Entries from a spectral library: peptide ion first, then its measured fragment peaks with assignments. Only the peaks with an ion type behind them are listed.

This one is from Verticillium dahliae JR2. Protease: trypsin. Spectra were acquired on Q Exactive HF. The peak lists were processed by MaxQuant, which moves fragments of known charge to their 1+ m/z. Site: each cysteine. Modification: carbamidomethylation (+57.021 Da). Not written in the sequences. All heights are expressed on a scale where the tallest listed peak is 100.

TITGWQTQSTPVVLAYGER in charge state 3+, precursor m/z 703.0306
159.091,13.81 = W immonium;
171.113,4.92 = internal TP-CO;
175.119,16.59 = y1;
187.144,64.21 = a2;
197.128,25.59 = b2-H2O;
199.108,2.66 = internal TP;
212.102,3.17 = internal QT-H2O;
215.139,27.47 = b2;
230.113,6.93 = internal QT;
296.197,11.58 = internal PVV;
315.142,3.15 = internal WQ;
345.155,5.37 = internal TGW;
361.183,23.66 = y3;
372.168,2.65 = internal GWQ;
473.213,9.78 = internal TGWQ;
502.276,7.76 = y9^2;
524.246,39.50 = y4;
531.290,3.12 = a5;
541.271,2.94 = b5-H2O;
559.289,2.85 = b5;
595.283,59.23 = y5;
669.339,5.98 = b6-H2O;
687.351,4.58 = b6;
708.368,62.06 = y6;
770.396,4.39 = b7-H2O;
771.354,2.80 = b7-NH3;
788.389,2.47 = b7;
807.438,65.92 = y7;
906.500,9.63 = y8;
985.473,4.83 = b9-H2O;
1003.555,100.00 = y9;
1086.518,8.06 = b10-H2O;
1104.585,5.83 = y10;
1191.629,6.13 = y11
ID confidence: confident, 99%

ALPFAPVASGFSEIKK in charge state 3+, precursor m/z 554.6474
120.081,34.08 = F immonium;
129.102,27.03 = y1-H2O;
130.086,3.89 = y1-NH3;
147.113,9.74 = y1;
157.134,86.72 = a2;
159.076,2.41 = internal AS;
169.097,3.86 = internal AP;
169.133,23.47 = internal PV-CO;
185.128,23.69 = b2;
197.129,10.42 = internal PV;
217.134,57.71 = internal PF-CO;
242.187,8.01 = internal IK;
245.129,77.25 = internal PF;
268.165,20.07 = internal APV;
275.208,15.23 = y2;
316.166,77.39 = internal PFA;
339.204,2.93 = internal APVA;
376.222,2.89 = y6^2;
388.290,11.19 = y3;
404.731,4.90 = y7^2;
413.220,20.45 = internal PFAP;
483.765,2.43 = y9^2;
512.287,45.46 = internal PFAPV;
517.335,7.57 = y4;
572.824,3.37 = y11-H2O^2;
604.368,35.91 = y5;
751.434,12.54 = y6;
808.457,32.71 = y7;
895.488,62.26 = y8;
966.521,45.83 = y9;
1065.584,12.37 = y10;
1162.647,100.00 = y11;
1233.682,24.13 = y12;
1477.802,9.52 = y14
ID confidence: confident, 99%

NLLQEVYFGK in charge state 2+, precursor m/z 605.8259
84.082,2.54 = K-NH3 immonium;
86.097,31.49 = L/I immonium;
102.056,1.29 = E immonium;
120.081,8.13 = F immonium;
129.103,8.59 = y1-H2O;
130.086,1.47 = y1-NH3;
136.076,10.22 = Y immonium;
147.113,6.59 = y1;
186.124,5.70 = y2-H2O;
187.108,1.37 = y2-NH3;
200.140,100.00 = a2;
204.135,19.15 = y2;
228.135,36.06 = b2;
242.150,6.76 = internal LQ;
258.109,5.55 = internal QE;
307.167,1.14 = y5^2;
323.208,1.50 = b3-H2O;
324.191,1.49 = b3-NH3;
341.219,19.97 = b3;
351.203,22.46 = y3;
357.176,4.68 = internal QEV;
371.192,2.59 = internal LQE;
426.713,1.20 = y7-H2O^2;
470.263,2.37 = internal LQEV;
514.268,24.93 = y4;
520.243,2.07 = internal QEVY;
613.338,10.79 = y5;
724.362,1.47 = y6-H2O;
742.377,12.67 = y6;
852.424,1.56 = y7-H2O;
853.411,17.24 = y7-NH3;
870.434,20.01 = y7;
983.518,29.64 = y8
ID confidence: confident, 99%

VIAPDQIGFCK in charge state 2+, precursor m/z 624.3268
101.072,1.49 = Q immonium;
120.081,16.26 = F immonium;
129.102,10.01 = y1-H2O;
130.086,4.21 = y1-NH3;
133.043,4.63 = C(cam) immonium;
141.103,7.42 = internal AP-CO;
143.118,7.70 = internal IG-CO;
147.113,6.65 = y1;
148.118,1.17 = y1 iso1;
169.098,2.63 = internal AP;
171.113,1.66 = internal IG;
185.092,4.24 = internal PD-CO;
185.165,100.00 = a2;
213.087,10.44 = internal PD;
213.160,73.10 = b2;
242.150,1.35 = internal QI;
244.092,4.56 = internal DQ;
284.123,1.40 = internal APD;
284.196,9.44 = b3;
289.134,1.59 = y2-H2O;
290.115,1.76 = y2-NH3;
307.143,12.87 = y2;
341.147,15.64 = internal PDQ;
412.181,3.67 = internal APDQ;
474.217,1.44 = y8-NH3^2;
511.234,32.28 = y4;
658.317,1.27 = internal PDQIGF;
735.353,7.42 = y6-NH3;
752.375,9.25 = y6;
867.404,20.78 = y7;
964.456,73.29 = y8;
1035.495,44.75 = y9
ID confidence: confident, 99%

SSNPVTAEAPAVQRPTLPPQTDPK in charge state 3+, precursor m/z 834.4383
197.129,9.63 = internal PV;
212.103,3.19 = internal NP;
226.155,10.88 = y2-H2O;
244.166,93.85 = y2;
271.104,3.50 = b3-H2O;
280.165,7.34 = internal PVT-H2O;
289.115,6.35 = b3;
298.176,11.18 = internal PVT;
302.135,2.80 = internal TAE;
311.171,6.06 = internal NPV;
359.192,2.48 = y3;
368.158,2.11 = b4-H2O;
369.139,6.74 = b4-NH3;
369.215,3.50 = internal PVTA;
373.172,2.90 = internal TAEA;
386.167,10.29 = b4;
457.242,4.51 = a5;
460.241,2.40 = y4;
468.206,5.89 = b5-NH3;
485.234,3.97 = b5;
498.257,4.37 = internal PVTAE;
539.246,18.86 = internal PPQTD;
568.274,2.10 = b6-H2O;
569.293,6.59 = internal PVTAEA;
586.283,2.53 = b6;
639.309,3.60 = b7-H2O;
685.349,2.86 = y6;
782.405,23.78 = y7;
913.997,2.09 = y17-H2O^2;
1058.583,6.49 = y20^2;
1093.589,5.46 = y10;
1249.693,2.47 = y11;
1644.909,57.71 = y15;
1715.945,40.60 = y16;
1827.971,2.84 = y17-NH3;
1844.986,44.60 = y17;
1916.023,46.53 = y18;
2017.072,100.00 = y19;
2195.194,8.09 = y21-H2O;
2213.191,36.62 = y21
ID confidence: confident, 99%

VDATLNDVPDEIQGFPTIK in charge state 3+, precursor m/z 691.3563
147.113,11.32 = y1;
181.097,10.87 = internal PT-H2O;
187.107,8.14 = a2;
197.128,7.34 = internal VP;
199.107,7.15 = internal PT;
213.087,38.45 = internal PD;
215.103,16.37 = b2;
215.138,7.60 = internal TL;
230.077,11.96 = internal ND;
260.197,11.65 = y2;
286.140,9.33 = b3;
294.180,7.91 = y5-H2O^2;
329.143,11.07 = internal NDV;
342.129,68.26 = internal PDE;
343.161,8.84 = internal LND;
369.176,10.79 = b4-H2O;
386.720,7.45 = y7-H2O^2;
387.186,7.67 = b4;
401.205,6.81 = internal DATL;
440.288,10.28 = y4-H2O;
444.206,6.77 = internal TLND;
458.298,100.00 = y4;
482.261,9.39 = b5-H2O;
500.269,6.63 = b5;
583.271,12.89 = internal PDEIQ;
605.365,11.90 = y5;
662.387,85.40 = y6;
711.331,11.16 = b7-H2O;
712.317,9.17 = b7-NH3;
729.341,30.42 = b7;
772.439,10.54 = y7-H2O;
773.422,46.48 = y7-NH3;
790.446,63.43 = y7;
810.403,9.09 = b8-H2O;
811.390,12.29 = b8-NH3;
828.411,13.77 = b8;
903.534,13.43 = y8;
1032.566,9.39 = y9;
1147.600,7.87 = y10;
1244.658,22.19 = y11
ID confidence: confident, 99%